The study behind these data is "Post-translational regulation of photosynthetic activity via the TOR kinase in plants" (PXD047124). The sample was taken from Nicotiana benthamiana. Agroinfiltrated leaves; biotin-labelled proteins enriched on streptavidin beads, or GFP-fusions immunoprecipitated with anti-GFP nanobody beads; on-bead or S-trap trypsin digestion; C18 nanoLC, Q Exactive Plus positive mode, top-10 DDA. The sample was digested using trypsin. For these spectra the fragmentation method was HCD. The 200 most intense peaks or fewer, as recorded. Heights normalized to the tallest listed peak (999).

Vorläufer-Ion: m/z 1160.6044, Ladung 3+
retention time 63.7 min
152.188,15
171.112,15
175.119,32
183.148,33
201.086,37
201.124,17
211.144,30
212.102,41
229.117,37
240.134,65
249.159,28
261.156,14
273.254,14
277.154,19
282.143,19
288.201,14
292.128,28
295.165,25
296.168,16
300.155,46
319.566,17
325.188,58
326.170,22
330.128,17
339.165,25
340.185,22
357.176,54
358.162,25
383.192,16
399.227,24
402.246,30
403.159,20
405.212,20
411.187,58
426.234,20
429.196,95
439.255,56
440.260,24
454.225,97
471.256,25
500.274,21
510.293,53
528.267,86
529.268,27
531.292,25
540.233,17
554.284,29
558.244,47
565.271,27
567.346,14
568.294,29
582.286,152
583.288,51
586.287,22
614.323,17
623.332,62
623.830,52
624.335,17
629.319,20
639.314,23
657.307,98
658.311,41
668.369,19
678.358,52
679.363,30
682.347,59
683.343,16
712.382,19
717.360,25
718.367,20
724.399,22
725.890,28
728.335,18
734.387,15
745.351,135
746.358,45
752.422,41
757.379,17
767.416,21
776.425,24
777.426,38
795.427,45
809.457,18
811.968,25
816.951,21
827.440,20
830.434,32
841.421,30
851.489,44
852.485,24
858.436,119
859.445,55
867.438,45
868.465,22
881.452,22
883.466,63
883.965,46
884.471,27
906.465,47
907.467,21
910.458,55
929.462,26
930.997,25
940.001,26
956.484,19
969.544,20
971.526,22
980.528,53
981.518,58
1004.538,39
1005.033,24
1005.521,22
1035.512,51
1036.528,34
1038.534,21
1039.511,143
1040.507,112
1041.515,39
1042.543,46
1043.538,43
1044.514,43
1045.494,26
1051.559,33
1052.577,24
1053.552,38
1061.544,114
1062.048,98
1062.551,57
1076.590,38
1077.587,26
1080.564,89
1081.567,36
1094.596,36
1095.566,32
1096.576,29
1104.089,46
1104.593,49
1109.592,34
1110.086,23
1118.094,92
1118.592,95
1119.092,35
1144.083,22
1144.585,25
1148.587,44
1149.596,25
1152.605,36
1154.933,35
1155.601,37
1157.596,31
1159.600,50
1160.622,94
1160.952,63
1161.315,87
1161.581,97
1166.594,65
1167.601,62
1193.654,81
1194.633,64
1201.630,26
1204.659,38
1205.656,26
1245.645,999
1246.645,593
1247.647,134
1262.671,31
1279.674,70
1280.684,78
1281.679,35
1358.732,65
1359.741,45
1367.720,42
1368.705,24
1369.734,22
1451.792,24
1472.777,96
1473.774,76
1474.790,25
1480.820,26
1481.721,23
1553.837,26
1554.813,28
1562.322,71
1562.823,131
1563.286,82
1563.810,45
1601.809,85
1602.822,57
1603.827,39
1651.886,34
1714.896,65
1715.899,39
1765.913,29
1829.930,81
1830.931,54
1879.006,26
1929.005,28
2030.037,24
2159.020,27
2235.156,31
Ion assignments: 1245.645 = y10, 1246.645 = y10 isotope, 1247.647 = y10 2nd isotope, 1562.823 = y27++ isotope, 1061.544 = b19++, 1062.048 = b19++ isotope, 454.225 = b4, 1472.777 = y12, 1118.592 = b20++ isotope, 1118.094 = b20++, 1080.564 = b10, 1601.809 = y13, 1829.930 = y15, 1193.654 = b11, 1473.774 = y12 isotope, 1562.322 = y27++, 1358.732 = y11, 1714.896 = y14, 883.466 = b16++, 623.332 = y10++, 682.347 = b6, 325.188 = internal NIP, 1062.551 = b19++ 2nd isotope, 1602.822 = y13 isotope, 439.255 = internal PEVL, 910.458 = b8, 1830.931 = y15 isotope, 357.176 = b3, 678.358 = y5, 623.830 = y10++ isotope, 1035.512 = y8, 906.465 = y7, 300.155 = internal LDA, 883.965 = b16++ isotope, 1359.741 = y11 isotope, 795.427 = b7, 1148.587 = y9, 1004.538 = b18++, 1715.899 = y14 isotope, 1603.827 = y13 2nd isotope, 777.426 = y6, 229.117 = internal EV, 201.086 = a2, 1081.567 = b10 isotope, 1154.933 = p-NH3+++, 1119.092 = b20++ 2nd isotope, 1109.592 = b20-NH3++, 183.148 = internal IP-CO, 175.119 = y1, 1157.596 = b21-H2O++, 2235.156 = b20, 679.363 = y5 isotope, 211.144 = internal IP, 402.246 = y3, 568.294 = internal PIEEV, 554.284 = internal PEVLD, 1765.913 = b16, 725.890 = b13++, 1929.005 = y16, 565.271 = b5-H2O, 884.471 = b16++ 2nd isotope, 1879.006 = b17, 940.001 = b17++, 1553.837 = y27-NH3++, 1144.585 = y19++ isotope, 930.997 = b17-H2O++, 1149.596 = y9 isotope, 531.292 = y4, 1474.790 = y12 2nd isotope, 358.162 = internal DLE, 339.165 = b3-H2O, 776.425 = b14++, 1005.033 = b18++ isotope, 399.227 = internal VLDA, 440.260 = internal PEVL isotope, 2030.037 = y17, 1110.086 = b20-NH3++ isotope, 340.185 = internal PIE, 326.170 = internal PEV, 1144.083 = y19++, 767.416 = b14-H2O++, 907.467 = y7 isotope, 816.951 = b15-H2O++, 426.234 = a4, 956.484 = y16-NH3++, 201.124 = internal TV, 624.335 = y10++ 2nd isotope, 614.323 = y10-H2O++, 171.112 = internal AV, 288.201 = y2
Best hit: (ac)-GEKPEVLDAVLKETVDLENIPIEEVFENLR
Assignment confidence: 0.90
Modifications: acetylation on the N-terminus
Chemical formula: C155H251N37O53
Calculated monoisotopic mass: 3478.8083 Da
Mass error: -4.9 ppm
Backbone bonds with an ion: 24 of 29
Precursor neutral mass: 3478.791 Da